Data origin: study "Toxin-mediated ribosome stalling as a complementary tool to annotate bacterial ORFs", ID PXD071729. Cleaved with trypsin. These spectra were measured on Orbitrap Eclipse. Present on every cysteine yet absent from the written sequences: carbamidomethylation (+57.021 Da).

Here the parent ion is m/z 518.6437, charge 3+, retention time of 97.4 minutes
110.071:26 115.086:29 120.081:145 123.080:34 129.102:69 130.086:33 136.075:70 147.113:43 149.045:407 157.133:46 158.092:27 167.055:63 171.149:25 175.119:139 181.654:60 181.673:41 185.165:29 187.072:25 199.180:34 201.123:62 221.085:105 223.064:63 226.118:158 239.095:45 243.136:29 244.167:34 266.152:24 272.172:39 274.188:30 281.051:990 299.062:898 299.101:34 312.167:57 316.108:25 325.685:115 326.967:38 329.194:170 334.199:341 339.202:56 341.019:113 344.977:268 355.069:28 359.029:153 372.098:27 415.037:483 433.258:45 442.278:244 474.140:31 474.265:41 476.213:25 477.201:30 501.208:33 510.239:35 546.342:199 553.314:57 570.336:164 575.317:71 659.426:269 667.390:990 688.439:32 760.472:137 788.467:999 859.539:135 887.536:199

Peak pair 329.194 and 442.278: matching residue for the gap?
Difference 113.084, in line with leucine or isoleucine (L/I) (residue mass 113.084).

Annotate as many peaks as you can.
imm(Y): 136.08
y1-17: 158.09
y1: 175.12
internal PQ: 226.12
internal LE: 243.14
y3-17: 312.17
y6-17^2+: 325.69
y3: 329.19
y6^2+: 334.20
internal PQL: 339.20
b3: 433.26
y4: 442.28
b4: 546.34
y5-17: 553.31
y5: 570.34
b5: 659.43
y6: 667.39
a6: 760.47
b6: 788.47
a7: 859.54
b7: 887.54

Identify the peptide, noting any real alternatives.
RYLLLEVPQLPGR (firm)

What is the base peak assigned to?
The identity of the m/z 788.467 peak is b6: the first 6 residues (RYLLLE), charge 1+.